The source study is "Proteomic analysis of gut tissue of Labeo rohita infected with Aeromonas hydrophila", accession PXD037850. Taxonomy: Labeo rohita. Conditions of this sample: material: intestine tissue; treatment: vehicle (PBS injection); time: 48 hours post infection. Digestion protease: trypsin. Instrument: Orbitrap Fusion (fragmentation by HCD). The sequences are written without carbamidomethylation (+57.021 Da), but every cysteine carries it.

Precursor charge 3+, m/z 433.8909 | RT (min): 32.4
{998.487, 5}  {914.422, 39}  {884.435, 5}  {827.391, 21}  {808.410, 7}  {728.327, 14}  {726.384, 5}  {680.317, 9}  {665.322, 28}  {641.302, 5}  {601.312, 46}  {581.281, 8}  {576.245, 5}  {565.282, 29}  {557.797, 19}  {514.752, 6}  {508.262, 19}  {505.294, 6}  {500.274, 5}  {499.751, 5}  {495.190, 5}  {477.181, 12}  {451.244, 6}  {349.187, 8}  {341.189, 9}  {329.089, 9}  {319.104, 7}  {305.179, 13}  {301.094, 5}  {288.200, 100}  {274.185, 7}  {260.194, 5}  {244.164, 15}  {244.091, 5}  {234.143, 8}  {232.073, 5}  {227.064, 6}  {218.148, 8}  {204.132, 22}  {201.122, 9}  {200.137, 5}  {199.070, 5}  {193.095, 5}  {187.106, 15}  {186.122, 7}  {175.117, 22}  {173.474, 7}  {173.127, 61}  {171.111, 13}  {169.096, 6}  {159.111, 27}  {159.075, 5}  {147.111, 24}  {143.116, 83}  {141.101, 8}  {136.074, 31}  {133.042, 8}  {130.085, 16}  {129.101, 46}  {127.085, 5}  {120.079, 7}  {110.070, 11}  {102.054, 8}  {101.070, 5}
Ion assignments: 147.111 -> y1 +K; 204.132 -> y2 +G; 305.179 -> y3 +T; 680.317 -> y6 +DPY; 808.410 -> y7 +K; 514.752 -> y9++ +GY; 171.111 -> b2 +AV; 129.101 -> y1-H2O; 130.085 -> y1-NH3; 186.122 -> y2-H2O; 187.106 -> y2-NH3; 143.116 -> a2; 244.164 -> a3; 349.187 -> int. GYK; 136.074 -> Y immonium
Suggested sequence: AVTGYKDPYTGK - 99%
PTMs: none
Elemental formula: C59H90N14O19
Bond coverage: 7 of 11
Neutral mass: 1298.651 Da
Residues the ladder does not order: A1-V2, G4-Y5, D7-Y9